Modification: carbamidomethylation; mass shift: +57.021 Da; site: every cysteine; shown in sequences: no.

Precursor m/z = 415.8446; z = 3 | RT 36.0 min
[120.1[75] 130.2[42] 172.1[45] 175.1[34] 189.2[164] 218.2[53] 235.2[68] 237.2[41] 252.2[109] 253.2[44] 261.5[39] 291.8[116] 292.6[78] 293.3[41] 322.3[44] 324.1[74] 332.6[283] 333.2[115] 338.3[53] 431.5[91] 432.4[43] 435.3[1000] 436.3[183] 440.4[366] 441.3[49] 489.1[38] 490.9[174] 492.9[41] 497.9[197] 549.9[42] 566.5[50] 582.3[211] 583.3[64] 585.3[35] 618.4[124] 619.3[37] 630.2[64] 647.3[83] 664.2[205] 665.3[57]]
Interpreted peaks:
175.1,y1+ +R
338.3,y2+ +Y
435.3,y3+ +P
218.2,y3++
582.3,y4+ +F
291.8,y4++
440.4,y6++ +CH
497.9,y7++ +D
566.5,y8++ +H
252.2,b2+ +NH
664.2,b5+ +DCH
235.2,b2-NH3+
647.3,b5-NH3+
332.6,b5++ or y7+++
120.1,Imm-F
436.3,y3+ M+1
583.3,y4+ M+1
665.3,b5+ M+1
First choice: NHDCHFPYR
Conf.: confident
Modifications: only the fixed ones | Chemical formula: C54H72N18O15S | Calculated mass: 1244.5145 Da | Precursor error: -2.0 ppm | Backbone bonds with an ion: 7 of 8 | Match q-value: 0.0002 | Observed mass: 1244.512 Da

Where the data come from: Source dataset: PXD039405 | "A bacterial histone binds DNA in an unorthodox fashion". The sample: organism: Bdellovibrio bacteriovorus; material: cells; extract: sucrose gradient top fraction (soluble cytosolic proteins); method: LTQ Orbitrap Velos, CID, 120 min stepped gradient. The digesting enzyme was trypsin. Peptides were fragmented with CID. Low-resolution MS/MS; allow 0.5 m/z on fragment masses.